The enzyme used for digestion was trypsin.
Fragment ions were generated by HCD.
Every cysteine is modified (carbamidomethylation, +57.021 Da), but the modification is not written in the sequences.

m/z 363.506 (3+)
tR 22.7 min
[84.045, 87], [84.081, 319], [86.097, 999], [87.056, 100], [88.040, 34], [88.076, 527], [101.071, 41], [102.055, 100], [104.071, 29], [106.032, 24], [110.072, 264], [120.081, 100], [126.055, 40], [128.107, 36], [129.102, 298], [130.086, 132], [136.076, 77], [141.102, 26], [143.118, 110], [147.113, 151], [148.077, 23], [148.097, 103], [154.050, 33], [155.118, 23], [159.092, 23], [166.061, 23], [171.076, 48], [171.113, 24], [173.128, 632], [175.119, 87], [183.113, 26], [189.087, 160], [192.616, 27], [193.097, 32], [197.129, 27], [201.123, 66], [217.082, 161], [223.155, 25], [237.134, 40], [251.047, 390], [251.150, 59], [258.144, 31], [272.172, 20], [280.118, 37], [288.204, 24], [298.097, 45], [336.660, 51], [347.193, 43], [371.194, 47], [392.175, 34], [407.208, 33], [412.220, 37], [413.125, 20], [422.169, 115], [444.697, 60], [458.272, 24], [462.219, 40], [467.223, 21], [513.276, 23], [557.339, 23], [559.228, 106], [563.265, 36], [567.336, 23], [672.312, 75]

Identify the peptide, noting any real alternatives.
SLSELHCDK
ID confidence: 98%

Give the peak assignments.
imm(E-H2O)	84.05
imm(K-NH3)	84.08
imm(L/I)	86.10
imm(D)	88.04
imm(E)	102.06
imm(H)	110.07
y1-H2O	129.10
y1-NH3	130.09
y1	147.11
a2	173.13
b2-H2O	183.11
internal-SE-CO	189.09
b2	201.12
internal-SE	217.08
internal-LH-CO	223.16
internal-LH	251.15
y4^2+	280.12
internal-HC	298.10
y5^2+	336.66
y6-H2O^2+	392.18
internal-HCD	413.13
y3	422.17
y7^2+	444.70
internal-SELH	467.22
y4	559.23
y5	672.31

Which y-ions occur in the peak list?
y1, y3, y4, y5 and y7.

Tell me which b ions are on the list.
b2.

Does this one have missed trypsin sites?
No site was missed.

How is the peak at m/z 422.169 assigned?
The ion observed at m/z 422.169 is y3. It represents the last 3 residues (CDK), charge 1+.